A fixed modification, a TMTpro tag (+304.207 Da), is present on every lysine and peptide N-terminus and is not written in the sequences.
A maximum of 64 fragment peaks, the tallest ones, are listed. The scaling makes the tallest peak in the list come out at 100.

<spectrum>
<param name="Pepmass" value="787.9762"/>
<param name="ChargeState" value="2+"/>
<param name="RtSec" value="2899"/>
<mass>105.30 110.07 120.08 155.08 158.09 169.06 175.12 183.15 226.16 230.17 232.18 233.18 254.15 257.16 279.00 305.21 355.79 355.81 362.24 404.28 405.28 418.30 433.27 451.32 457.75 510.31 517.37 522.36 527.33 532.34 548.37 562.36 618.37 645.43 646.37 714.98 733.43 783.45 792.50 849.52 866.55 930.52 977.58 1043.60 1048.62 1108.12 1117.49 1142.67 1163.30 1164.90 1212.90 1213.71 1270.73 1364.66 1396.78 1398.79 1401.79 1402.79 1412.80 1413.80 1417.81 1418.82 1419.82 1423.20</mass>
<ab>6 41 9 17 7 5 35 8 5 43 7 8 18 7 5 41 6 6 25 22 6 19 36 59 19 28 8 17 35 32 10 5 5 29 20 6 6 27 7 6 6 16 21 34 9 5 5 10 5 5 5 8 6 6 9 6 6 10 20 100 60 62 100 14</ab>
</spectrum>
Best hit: GAVLFGQAPGVVR [99%]
Modifications: only the fixed ones
Elemental formula: C66[13C]7H120N18[15N]2O18
Intensity explained: 36%
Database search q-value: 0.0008
Taxon: Mus musculus
Precursor neutral mass: 1573.938 Da
Stretches of unproven order: P9-V12
Labelled peaks:
120.08: imm. F
158.09: y1-NH3
175.12: y1
254.15: int. PGV
257.16: y2-NH3
305.21: cleaved tag
362.24: b1
405.28: a2
433.27: b2
510.31: y5-NH3
527.33: y5
532.34: b3
645.43: b4
783.45: y8
792.50: b5
849.52: b6
930.52: y9
977.58: b7
1043.60: y10
1048.62: b8
1142.67: y11
1213.71: y12

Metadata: The sample was obtained from Mus musculus. Sample details: run type: fraction series; material: white adipose tissue; fraction: basic pH reverse phase fraction 40. enzyme=trypsin. The mass spectrometer used was Q Exactive HF, with HCD as the fragmentation method.